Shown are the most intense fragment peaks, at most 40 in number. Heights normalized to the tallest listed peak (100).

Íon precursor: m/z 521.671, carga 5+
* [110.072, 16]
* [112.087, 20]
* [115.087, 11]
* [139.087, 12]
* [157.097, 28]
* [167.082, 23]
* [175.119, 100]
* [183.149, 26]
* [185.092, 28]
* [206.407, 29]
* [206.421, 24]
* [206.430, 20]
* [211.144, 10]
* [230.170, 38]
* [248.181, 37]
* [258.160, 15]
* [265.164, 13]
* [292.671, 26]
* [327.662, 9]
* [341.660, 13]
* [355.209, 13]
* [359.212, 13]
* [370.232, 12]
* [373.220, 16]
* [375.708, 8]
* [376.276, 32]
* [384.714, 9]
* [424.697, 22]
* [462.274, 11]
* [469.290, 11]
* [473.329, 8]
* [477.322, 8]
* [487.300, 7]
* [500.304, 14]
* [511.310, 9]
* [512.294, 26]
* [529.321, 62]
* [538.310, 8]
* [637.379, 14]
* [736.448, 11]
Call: no reliable match

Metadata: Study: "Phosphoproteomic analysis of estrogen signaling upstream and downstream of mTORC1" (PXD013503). Taxonomy: Homo sapiens. Conditions of this sample: strain: MCF-7; material: cells; mixed conditions: estrogen; estrogen plus rapamycin. For these measurements the instrument was Q Exactive.